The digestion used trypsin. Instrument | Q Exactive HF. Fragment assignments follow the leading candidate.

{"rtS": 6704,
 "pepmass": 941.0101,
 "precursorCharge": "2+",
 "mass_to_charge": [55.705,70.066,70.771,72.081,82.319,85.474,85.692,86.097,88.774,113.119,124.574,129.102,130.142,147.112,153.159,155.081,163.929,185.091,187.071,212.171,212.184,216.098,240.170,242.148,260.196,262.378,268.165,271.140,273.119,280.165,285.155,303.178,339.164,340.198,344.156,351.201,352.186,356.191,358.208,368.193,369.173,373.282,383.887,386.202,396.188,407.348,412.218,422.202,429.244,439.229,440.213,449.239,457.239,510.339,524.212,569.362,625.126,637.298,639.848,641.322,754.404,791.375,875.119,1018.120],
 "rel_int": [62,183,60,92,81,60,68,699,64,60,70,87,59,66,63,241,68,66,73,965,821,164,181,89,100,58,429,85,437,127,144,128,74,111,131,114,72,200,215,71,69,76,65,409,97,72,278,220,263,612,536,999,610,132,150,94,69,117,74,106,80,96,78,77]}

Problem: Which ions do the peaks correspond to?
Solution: 147.11: y1+, 260.20: y2+, 373.28: y3+, 510.34: y4+, 216.10: b2+, 273.12: b3+, 386.20: b4+, 457.24: b5+, 641.32: b7+, 754.40: b8+, 129.10: y1-H2O+, 368.19: b4-H2O+, 369.17: b4-NH3+, 439.23: b5-H2O+, 440.21: b5-NH3+, 358.21: a4+, 429.24: a5+, 242.15: int. GLA, 285.16: int. NGL, 356.19: int. NGLA, 70.07: Imm-P, 86.10: Imm-L/I

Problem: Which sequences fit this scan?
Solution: TNGLAPSIPEDLYHLIK
Assignment confidence: 99%

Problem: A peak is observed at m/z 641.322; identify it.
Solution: m/z 641.322 is due to b7+, that is, the first 7 residues (TNGLAPS), charge 1+.